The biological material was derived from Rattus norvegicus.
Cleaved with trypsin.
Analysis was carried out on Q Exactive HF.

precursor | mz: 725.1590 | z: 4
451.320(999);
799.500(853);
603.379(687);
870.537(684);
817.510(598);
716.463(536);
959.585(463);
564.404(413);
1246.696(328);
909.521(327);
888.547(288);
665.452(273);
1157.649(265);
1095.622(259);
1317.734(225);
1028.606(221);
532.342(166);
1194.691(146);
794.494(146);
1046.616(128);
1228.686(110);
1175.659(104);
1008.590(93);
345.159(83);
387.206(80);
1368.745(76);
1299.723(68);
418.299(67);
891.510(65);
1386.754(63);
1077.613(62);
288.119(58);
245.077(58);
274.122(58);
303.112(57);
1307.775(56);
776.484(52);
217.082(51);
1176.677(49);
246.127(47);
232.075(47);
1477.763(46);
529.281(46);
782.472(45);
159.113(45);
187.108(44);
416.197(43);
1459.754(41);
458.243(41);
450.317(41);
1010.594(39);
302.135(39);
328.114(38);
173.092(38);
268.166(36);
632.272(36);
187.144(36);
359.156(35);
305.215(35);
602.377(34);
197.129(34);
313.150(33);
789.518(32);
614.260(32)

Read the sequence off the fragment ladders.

A neutral mass of 2896.607 Da follows from the precursor at m/z 725.1590 with charge 4+.

In the y series, reading runs from the C-terminus and begins at water plus a proton (19.018):
y1 451.320: +432.302 = K(+304.21)
y2 564.404: +113.084 = L/I
y3 665.452: +101.048 = T
y4 794.494: +129.042 = E
y5 909.521: +115.027 = D
y6 1008.590: +99.069 = V
y7 1095.622: +87.032 = S
y8 1194.691: +99.069 = V
y9 1307.775: +113.084 = L/I
Step from the last y ion to MH+: 1589.84 = a stretch that the mass alone does not identify

For the b series, read from the N-terminus and start from a proton (1.007):
b1 418.299: +417.292 = L/I with the terminal +304.21
b2 532.342: +114.043 = N
b3 603.379: +71.037 = A
b4 716.463: +113.084 = L/I
b5 817.510: +101.047 = T
b6 888.547: +71.037 = A
b7 959.585: +71.038 = A
b8 1046.616: +87.031 = S
b9 1175.659: +129.043 = E
b10 1246.696: +71.037 = A
b11 1317.734: +71.038 = A
b12 1477.763: +160.029 = C(+57.02)

The complement of y 1307.775 lies 113.08 from b 1477.763: L/I

Match: (+304.21)-INALTAASEAAC(+57.02)LIVSVDETIK(+304.21), calculated mass 2896.608 Da. Telling L from I takes more than these masses.

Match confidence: confident
Peak assignments: 451.320 = y1 | 799.500 = b5-18 | 603.379 = b3 | 870.537 = b6-18 | 817.510 = b5 | 716.463 = b4 | 959.585 = b7 | 564.404 = y2 | 1246.696 = b10 | 909.521 = y5 | 888.547 = b6 | 665.452 = y3 | 1157.649 = b9-18 | 1095.622 = y7 | 1317.734 = b11 | 1028.606 = b8-18 | 532.342 = b2 | 1194.691 = y8 | 794.494 = y4 | 1046.616 = b8 | 1228.686 = b10-18 | 1175.659 = b9 | 1008.590 = y6 | 345.159 = AC(+57.02)L internal | 387.206 = C(+57.02)LI internal | 1299.723 = b11-18 | 418.299 = b1 | 891.510 = y5-18 | 1077.613 = y7-18 | 288.119 = ASE internal | 245.077 = DE internal | 274.122 = C(+57.02)L internal | 303.112 = AAC(+57.02) internal | 1307.775 = y9 | 776.484 = y4-18 | 217.082 = SE internal | 1176.677 = y8-18 | 246.127 = C(+57.02)L-28 internal | 232.075 = AC(+57.02) internal | 1477.763 = b12 | 159.113 = VS-28 internal | 187.108 = VS internal | 416.197 = AAC(+57.02)L internal | 1459.754 = b12-18 | 458.243 = AC(+57.02)LI internal | 302.135 = SVD internal | 173.092 = TA internal | 359.156 = AASE internal | 305.215 = tag ion | 789.518 = a5